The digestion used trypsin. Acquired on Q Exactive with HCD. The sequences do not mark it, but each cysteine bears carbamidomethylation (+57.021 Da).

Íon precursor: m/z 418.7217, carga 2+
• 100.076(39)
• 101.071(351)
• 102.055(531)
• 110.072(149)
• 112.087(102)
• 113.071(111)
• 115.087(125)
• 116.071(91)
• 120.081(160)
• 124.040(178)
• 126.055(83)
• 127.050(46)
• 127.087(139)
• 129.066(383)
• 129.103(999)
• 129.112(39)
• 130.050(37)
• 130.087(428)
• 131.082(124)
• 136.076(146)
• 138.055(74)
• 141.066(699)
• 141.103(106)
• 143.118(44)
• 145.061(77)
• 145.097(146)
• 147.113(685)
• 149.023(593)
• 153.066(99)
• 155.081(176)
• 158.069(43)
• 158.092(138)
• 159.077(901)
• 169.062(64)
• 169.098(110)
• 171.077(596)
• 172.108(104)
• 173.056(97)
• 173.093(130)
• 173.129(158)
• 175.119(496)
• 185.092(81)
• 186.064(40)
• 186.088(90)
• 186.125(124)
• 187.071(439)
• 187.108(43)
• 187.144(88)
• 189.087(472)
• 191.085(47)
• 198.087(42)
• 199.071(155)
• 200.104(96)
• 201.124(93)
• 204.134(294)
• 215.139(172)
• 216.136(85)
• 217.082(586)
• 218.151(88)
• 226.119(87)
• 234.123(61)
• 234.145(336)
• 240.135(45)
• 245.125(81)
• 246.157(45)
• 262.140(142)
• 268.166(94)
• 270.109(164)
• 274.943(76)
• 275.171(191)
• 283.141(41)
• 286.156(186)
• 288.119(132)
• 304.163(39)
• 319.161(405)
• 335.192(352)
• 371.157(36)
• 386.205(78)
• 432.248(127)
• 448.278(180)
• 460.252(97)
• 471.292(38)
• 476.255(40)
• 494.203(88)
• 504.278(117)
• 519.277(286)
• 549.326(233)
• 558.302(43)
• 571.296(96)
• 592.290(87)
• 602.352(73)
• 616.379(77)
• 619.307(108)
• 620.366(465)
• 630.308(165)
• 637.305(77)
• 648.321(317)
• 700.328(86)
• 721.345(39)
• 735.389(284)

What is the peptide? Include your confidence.
1. TDATLTSK, probability 99%

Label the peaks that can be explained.
147.113  y1
234.145  y2
335.192  y3
448.278  y4
549.326  y5
620.366  y6
735.389  y7
217.082  b2
288.119  b3
129.103  y1-H2O
130.087  y1-NH3
216.136  y2-H2O
602.352  y6-H2O
199.071  b2-H2O
270.109  b3-H2O
371.157  b4-H2O
189.087  a2

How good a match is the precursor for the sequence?
Calculated m/z: 418.7216; error: +0.2 ppm.

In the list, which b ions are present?
b2 and b3.

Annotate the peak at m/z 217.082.
Peak m/z 217.082 -> b2: the first 2 residues (TD), charge 1+.

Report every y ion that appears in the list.
y1, y2, y3, y4, y5, y6 and y7.